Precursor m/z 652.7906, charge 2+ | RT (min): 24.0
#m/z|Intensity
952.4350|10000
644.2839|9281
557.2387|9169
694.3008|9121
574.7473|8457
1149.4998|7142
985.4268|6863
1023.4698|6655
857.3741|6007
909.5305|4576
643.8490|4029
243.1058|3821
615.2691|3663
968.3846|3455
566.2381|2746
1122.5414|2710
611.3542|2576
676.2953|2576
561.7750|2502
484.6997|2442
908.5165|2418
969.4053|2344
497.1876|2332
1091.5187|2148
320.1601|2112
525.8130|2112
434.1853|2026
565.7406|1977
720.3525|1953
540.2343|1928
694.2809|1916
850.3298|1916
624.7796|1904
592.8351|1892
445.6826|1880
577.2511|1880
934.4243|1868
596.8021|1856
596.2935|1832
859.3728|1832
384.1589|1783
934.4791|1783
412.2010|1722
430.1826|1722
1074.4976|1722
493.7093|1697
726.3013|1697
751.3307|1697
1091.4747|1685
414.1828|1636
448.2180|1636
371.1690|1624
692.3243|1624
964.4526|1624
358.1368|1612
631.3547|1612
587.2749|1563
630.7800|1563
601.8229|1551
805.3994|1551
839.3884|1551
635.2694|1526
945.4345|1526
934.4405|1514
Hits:
1) GVYQYHWQSH 0.99
Elemental formula: C61H77N17O16 | Explained intensity: 45% | Cleavages seen: 8 of 9 | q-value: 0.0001 | Organism: Homo sapiens
Matched peaks:
m/z 243.1058: y2
m/z 320.1601: b3
m/z 371.1690: y3
m/z 448.2180: b4
m/z 484.6997: y7-NH3 2+
m/z 557.2387: y4
m/z 565.7406: y8-H2O 2+
m/z 566.2381: y8-NH3 2+
m/z 574.7473: y8 2+
m/z 615.2691: y9-H2O 2+
m/z 644.2839: parent-NH3 2+
m/z 676.2953: y5-H2O
m/z 694.3008: y5
m/z 857.3741: y6
m/z 934.4243: b7
m/z 968.3846: y7-NH3
m/z 985.4268: y7
m/z 1149.4998: b9

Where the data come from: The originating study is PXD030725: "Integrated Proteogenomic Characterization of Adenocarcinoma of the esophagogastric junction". Taxon: Homo sapiens. Conditions of this sample: material: esophagogastric junction tissue. The digestion used trypsin. Note that the instrument was autoflex.